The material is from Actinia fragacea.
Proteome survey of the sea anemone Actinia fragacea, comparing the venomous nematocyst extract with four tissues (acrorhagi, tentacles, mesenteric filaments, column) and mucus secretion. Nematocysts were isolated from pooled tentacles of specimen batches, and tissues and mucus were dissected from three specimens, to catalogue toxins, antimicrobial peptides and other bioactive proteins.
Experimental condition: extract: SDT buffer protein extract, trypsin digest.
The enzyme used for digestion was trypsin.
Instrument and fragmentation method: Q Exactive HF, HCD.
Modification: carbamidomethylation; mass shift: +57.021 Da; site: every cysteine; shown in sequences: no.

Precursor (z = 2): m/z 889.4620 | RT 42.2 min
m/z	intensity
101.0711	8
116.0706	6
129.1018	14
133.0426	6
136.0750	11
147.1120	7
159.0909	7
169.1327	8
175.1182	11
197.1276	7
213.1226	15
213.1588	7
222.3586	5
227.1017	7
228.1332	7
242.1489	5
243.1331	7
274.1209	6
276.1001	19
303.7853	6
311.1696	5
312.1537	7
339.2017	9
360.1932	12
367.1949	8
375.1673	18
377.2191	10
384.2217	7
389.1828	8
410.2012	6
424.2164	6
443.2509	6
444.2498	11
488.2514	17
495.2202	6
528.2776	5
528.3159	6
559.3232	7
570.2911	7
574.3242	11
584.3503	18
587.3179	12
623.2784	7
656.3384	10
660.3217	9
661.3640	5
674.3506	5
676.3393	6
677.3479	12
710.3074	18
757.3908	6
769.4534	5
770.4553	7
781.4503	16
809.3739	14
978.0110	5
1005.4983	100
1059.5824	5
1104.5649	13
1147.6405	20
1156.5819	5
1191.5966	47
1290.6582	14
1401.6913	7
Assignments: y9 at 1005.4983 | y11 at 1191.5966 | internal M[Oxidation]Q at 276.1001 | internal M[Oxidation]QV at 375.1673 | y6 at 710.3074 | b4 at 488.2514 | y1-H2O at 129.1018 | y7 at 809.3739 | y12 at 1290.6582 | y10 at 1104.5649 | b3 at 360.1932 | b5 at 587.3179 | b6-H2O at 656.3384 | internal VP-CO at 169.1327 | internal LM[Oxidation]Q at 389.1828 | imm(Q) at 101.0711 | b2 at 213.1588 | a5 at 559.3232 | b5-NH3 at 570.2911 | y1 at 147.1120 | internal VP at 197.1276 | y5 at 623.2784 | internal QV at 228.1332 | y13-NH3 at 1401.6913 | imm(C(cam)) at 133.0426 | y4 at 495.2202 | b6 at 674.3506
Candidates, best first:
1. VLM[Oxidation]QVSVPVVSQSTCK - near certain
Modifications: oxidation on M3
Chemical formula: C75H132N20O25S2
Calculated monoisotopic mass: 1776.9114 Da
Mass error: -1.1 ppm
Share of listed intensity explained: 57%
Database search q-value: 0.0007
Protein match: Uncharacterized protein LOC116301615 (LOC116301615, A0A6P8IID2)
Order not shown by the fragments: V1-L2, P8-V9, S13-C15